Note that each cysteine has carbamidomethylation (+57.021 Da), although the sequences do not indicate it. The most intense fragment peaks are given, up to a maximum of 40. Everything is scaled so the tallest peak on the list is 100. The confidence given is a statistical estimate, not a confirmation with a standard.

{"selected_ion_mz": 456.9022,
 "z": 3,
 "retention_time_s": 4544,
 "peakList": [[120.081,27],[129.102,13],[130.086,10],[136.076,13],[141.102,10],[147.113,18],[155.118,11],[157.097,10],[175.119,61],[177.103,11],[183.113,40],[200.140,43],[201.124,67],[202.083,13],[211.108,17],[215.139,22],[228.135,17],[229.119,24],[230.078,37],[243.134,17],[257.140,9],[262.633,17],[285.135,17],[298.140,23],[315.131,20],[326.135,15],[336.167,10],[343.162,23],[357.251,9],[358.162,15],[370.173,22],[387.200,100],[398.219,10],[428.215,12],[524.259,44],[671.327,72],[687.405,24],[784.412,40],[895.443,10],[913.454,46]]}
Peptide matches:
  LNDIEIFHPDR | 99%
PTMs: none
Formula: C61H93N17O19
Monoisotopic mass: 1367.6834 Da
Bond coverage: 8 of 10
Protein match: Signal recognition particle protein (ffh, D5RDD1)
Location: 278-288
Protein's organism: Fusobacterium nucleatum
Residues the ladder does not order: L1-N2, P9-D10
Fragment annotation: 175.119 y1, 387.200 y3, 524.259 y4, 262.633 y4^2, 671.327 y5, 336.167 y5^2, 784.412 y6, 913.454 y7, 228.135 b2, 343.162 b3, 370.173 y3-NH3, 895.443 y7-H2O, 211.108 b2-NH3, 326.135 b3-NH3, 200.140 a2, 201.124 int(DI-CO), 202.083 int(ND-CO), 215.139 int(IE-CO), 229.119 int(DI), 230.078 int(ND), 243.134 int(IE), 257.140 int(FH-CO), 285.135 int(FH), 358.162 int(DIE), 398.219 int(IFH), 120.081 imm(F)

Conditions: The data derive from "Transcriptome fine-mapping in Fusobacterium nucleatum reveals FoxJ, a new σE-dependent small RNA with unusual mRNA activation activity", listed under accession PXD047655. In terms of species, the sample is from Fusobacterium nucleatum subsp. nucleatum ATCC 23726. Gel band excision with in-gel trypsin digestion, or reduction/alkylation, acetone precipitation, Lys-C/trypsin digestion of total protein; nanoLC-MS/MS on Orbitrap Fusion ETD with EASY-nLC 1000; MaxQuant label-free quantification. Experimental condition: strain: ATCC 23726; material: cells; genome: NZ_CP028109.1. Proteins were digested with trypsin. Acquired on Orbitrap Fusion with HCD.